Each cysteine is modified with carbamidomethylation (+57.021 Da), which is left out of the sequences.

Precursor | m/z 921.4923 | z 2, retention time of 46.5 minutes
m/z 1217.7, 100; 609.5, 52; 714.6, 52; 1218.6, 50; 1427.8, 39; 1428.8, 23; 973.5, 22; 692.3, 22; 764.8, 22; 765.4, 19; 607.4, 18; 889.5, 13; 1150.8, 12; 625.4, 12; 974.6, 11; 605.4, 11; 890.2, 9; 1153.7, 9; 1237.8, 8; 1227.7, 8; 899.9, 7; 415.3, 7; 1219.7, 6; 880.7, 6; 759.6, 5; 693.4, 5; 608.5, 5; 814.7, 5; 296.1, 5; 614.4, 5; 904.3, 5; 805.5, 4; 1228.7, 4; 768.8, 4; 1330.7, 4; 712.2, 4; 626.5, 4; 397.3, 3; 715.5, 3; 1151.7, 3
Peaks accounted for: 605.4 is y5+, 692.3 is y6+, 805.5 is y7+, 973.5 is y9+, 1217.7 is y11+, 609.5 is y11++, 1330.7 is y12+, 1427.8 is y13+, 714.6 is y13++, 764.8 is y14++, 814.7 is y15++, 415.3 is b4+, 625.4 is b6+, 1150.8 is b11+, 1237.8 is b12+, 296.1 is b3-H2O+, 397.3 is b4-H2O+, 607.4 is b6-H2O+, 608.5 is b6-H2O+ iso1, 626.5 is b6+ iso1, 693.4 is y6+ iso1, 974.6 is y9+ iso1, 1151.7 is b11+ iso1, 1218.6 is y11+ iso1, 1428.8 is y13+ iso1
Likeliest peptide: LTVTPIPM[Oxidation]PALSPTMEK
Certainty: high
Mods: oxidation on M8; Formula: C82H140N18O25S2; Calculated mass: 1840.9678 Da; Precursor error: +1.2 ppm; Share of listed intensity explained: 82%; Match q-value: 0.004; From protein: Dihydrolipoamide acetyltransferase component of pyruvate dehydrogenase complex (Tb10.6k15.3080, Q38AK7); Location: 19-35; Precursor neutral mass: 1840.970 Da; Termini: one end was not made by the enzyme

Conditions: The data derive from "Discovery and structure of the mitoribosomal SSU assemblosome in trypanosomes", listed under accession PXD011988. The sample was taken from Trypanosoma brucei brucei TREU927. Reduction (TCEP), alkylation (iodoacetamide), Lys-C and trypsin digestion, Sep-Pak tC18 cleanup; LC-MS/MS on LTQ Orbitrap Elite, 120,000 resolution MS1, ion trap fragmentation. Recorded for this sample: strain: TREU927; material: affinity-purified mitoribosomal small subunit assembly intermediate. The sample was digested using trypsin. Instrument for these spectra: LTQ Orbitrap Elite. The fragment scans are low resolution (about ±0.5 m/z).